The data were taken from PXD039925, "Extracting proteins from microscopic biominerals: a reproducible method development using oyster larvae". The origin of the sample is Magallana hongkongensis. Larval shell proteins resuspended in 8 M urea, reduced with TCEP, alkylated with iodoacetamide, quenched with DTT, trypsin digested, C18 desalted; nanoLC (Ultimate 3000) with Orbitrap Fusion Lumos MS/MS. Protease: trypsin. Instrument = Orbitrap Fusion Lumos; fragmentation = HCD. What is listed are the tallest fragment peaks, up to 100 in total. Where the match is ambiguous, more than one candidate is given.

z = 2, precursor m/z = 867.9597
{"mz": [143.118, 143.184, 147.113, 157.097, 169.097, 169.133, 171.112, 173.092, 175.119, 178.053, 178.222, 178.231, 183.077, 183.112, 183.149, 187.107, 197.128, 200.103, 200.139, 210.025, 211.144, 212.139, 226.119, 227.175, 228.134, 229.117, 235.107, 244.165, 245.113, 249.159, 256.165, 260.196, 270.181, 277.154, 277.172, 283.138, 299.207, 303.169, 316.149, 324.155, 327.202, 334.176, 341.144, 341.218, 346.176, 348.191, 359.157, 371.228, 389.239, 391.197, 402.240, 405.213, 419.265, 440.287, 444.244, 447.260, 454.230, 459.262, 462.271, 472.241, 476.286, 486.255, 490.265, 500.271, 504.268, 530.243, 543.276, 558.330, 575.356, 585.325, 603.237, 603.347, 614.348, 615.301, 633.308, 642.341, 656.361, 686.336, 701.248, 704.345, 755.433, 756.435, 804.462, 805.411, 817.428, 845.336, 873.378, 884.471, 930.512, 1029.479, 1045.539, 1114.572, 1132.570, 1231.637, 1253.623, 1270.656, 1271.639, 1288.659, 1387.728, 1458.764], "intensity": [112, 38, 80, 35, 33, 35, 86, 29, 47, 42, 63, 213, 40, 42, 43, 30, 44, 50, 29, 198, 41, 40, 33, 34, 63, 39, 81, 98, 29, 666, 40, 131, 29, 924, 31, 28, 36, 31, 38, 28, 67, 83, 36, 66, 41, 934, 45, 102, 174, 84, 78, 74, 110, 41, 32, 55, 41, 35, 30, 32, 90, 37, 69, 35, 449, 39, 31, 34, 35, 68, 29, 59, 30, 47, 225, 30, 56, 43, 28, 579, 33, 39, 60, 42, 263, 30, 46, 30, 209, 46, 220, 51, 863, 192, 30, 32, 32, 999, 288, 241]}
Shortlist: {"LYAVGVSDLIAEN[Deamidated]ELK": "99%"}
PTMs: deamidation on N13; Formula: C78H127N17O27; Theoretical neutral mass: 1733.9087 Da; Error: -2.2 ppm; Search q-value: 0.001; Precursor neutral mass: 1733.905 Da; Residues the ladder does not order: L1-Y2, G5-V6
Fragment annotation:
int. AV-CO: 143.12
y1: 147.11
int. VG: 157.10
int. VS-H2O: 169.10
int. AV: 171.11
int. VS: 187.11
int. LI: 227.18
int. AVG: 228.13
int. DL: 229.12
int. YA: 235.11
a2: 249.16
int. VGV: 256.17
y2: 260.20
b2: 277.15
int. SDL: 316.15
int. AVGV: 327.20
int. YAV: 334.18
b3: 348.19
int. GVSD: 359.16
y3-H2O: 371.23
y3: 389.24
int. YAVG: 391.20
a4: 419.27
b4: 447.26
y4-H2O: 486.26
y4: 504.27
a6: 575.36
b6: 603.35
y5-H2O: 615.30
y5: 633.31
y6-H2O: 686.34
y6: 704.35
b8: 805.41
y7: 817.43
y8: 930.51
y9: 1045.54
y10: 1132.57
y12-H2O: 1270.66
y12-NH3: 1271.64
y12: 1288.66
y13: 1387.73
y14: 1458.76